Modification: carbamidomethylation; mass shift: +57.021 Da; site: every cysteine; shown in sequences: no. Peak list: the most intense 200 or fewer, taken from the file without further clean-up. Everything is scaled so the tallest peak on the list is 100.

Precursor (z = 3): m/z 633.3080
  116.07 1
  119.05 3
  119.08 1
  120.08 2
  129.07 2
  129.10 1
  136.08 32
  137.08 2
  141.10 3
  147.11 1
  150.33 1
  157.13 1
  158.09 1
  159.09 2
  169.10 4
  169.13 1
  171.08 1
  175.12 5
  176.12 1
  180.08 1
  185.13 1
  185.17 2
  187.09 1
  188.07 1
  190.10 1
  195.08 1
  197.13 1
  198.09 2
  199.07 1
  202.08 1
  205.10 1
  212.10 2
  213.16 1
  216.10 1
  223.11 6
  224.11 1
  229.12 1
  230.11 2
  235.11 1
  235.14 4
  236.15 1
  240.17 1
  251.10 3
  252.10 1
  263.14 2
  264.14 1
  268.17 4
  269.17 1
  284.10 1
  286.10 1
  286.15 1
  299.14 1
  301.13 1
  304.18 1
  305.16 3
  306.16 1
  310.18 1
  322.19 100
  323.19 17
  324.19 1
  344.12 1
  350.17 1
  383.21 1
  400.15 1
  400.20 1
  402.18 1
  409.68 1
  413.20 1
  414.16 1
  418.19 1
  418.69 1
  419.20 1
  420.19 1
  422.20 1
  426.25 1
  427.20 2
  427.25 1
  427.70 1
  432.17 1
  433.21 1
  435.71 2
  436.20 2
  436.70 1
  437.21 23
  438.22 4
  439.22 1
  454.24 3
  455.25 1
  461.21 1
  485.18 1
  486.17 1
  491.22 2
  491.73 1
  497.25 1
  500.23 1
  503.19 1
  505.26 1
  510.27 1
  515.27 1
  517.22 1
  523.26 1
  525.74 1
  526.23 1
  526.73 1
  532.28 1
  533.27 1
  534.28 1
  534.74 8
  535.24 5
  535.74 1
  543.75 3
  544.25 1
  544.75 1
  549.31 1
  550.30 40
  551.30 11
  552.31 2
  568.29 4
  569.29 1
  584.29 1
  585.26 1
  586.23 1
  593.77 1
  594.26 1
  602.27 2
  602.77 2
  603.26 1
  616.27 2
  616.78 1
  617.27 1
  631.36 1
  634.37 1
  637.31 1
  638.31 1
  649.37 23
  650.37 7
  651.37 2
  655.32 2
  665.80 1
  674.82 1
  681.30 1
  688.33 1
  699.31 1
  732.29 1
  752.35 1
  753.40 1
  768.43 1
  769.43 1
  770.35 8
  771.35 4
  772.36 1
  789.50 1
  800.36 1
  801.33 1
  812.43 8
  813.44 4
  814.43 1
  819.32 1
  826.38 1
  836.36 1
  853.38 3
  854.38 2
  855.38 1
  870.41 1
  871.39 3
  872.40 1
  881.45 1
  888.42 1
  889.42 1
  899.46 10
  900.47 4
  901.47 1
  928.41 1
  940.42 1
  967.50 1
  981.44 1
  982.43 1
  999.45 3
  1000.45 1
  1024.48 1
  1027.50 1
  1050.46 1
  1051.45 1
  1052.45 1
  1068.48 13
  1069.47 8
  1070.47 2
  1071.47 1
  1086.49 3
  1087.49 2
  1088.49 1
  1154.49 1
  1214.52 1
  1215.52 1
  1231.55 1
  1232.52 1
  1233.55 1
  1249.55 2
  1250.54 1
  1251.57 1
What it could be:
  APVWNSDTQSYVLN[Deamidated]FR | confident, 99%
Modifications: deamidation on N14; Chemical formula: C86H124N22O27; Explained intensity: 84%; Source protein: Tubby-related protein 3 (TULP3, O75386); Organism: Homo sapiens; Order not shown by the fragments: A1-P2
Peak labels: 322.19 [y2]; 550.30 [y4]; 136.08 [Imm-Y]; 437.21 [y3]; 649.37 [y5]; 323.19 [y2 M+1]; 1068.48 [b10-H2O]; 551.30 [y4 M+1]; 899.46 [y7]; 812.43 [y6]; 770.35 [b7]; 1069.47 [b10-H2O M+1]; 650.37 [y5 M+1]; 223.11 [SY-CO internal]; 175.12 [y1]; 438.22 [y3 M+1]; 268.17 [b3]; 235.14 [YV-CO internal]; 900.47 [y7 M+1]; 169.10 [b2]; 813.44 [y6 M+1]; 568.29 [b5]; 771.35 [b7 M+1]; 853.38 [b8-H2O]; 251.10 [SY internal]; 1086.49 [b10]; 454.24 [b4]; 871.39 [b8]; 141.10 [a2]; 305.16 [y2-NH3]; 999.45 [b9]; 1070.47 [b10-H2O M+2]; 137.08 [Imm-Y M+1]; 552.31 [y4 M+2]; 263.14 [YV internal]; 230.11 [TQ internal]; 120.08 [Imm-F]; 198.09 [QS-H2O internal]; 854.38 [b8-H2O M+1]; 1249.55 [b11]; 651.37 [y5 M+2]; 159.09 [Imm-W]; 185.17 [VL-CO internal]; 1087.49 [b10 M+1]; 212.10 [TQ-H2O internal]; 655.32 [b6]; 1000.45 [b9 M+1]; 569.29 [b5 M+1]; 426.25 [a4]; 420.19 [y3-NH3]; 324.19 [y2 M+2]; 901.47 [y7 M+2]; 497.25 [PVWN internal]; 1232.52 [b11-NH3]; 872.40 [b8 M+1]; 503.19 [WNSD internal]; 350.17 [SYV internal]; 544.25 [y13(3+)]; 533.27 [y4-NH3]; 637.31 [b6-H2O]; 981.44 [b9-H2O]; 169.13 [PV-CO internal]; 301.13 [WN internal]; 1250.54 [b11 M+1]; 158.09 [y1-NH3]; 383.21 [PVW internal]; 1088.49 [b10 M+2]; 699.31 [PVWNSD internal]; 982.43 [b9-NH3]; 304.18 [y2-H2O]; 213.16 [VL internal]; 224.11 [SY-CO internal M+1]; 532.28 [y4-H2O]; 197.13 [PV internal]; 439.22 [y3 M+2]; 855.38 [b8-H2O M+2]; 455.25 [b4 M+1]; 638.31 [b6-H2O M+1]; 505.26 [y8-H2O(2+)]; 772.36 [b7 M+2]; 286.15 [VW internal]; 252.10 [SY internal M+1]; 881.45 [y7-H2O]; 419.20 [y3-H2O]; 1071.47 [b10-H2O M+3]; 534.28 [y4-NH3 M+1]; 269.17 [b3 M+1]; 240.17 [a3]; 400.20 [VWN internal]; 202.08 [NS internal]; 432.17 [SDTQ internal]; 176.12 [y1 M+1]; 306.16 [y2-NH3 M+1]; 229.12 [LN[Deamidated] internal]; 216.10 [QS internal]; 264.14 [YV internal M+1]; 236.15 [YV-CO internal M+1]

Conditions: Sample from Homo sapiens. Cleavage enzyme: trypsin. The fragmentation method was HCD.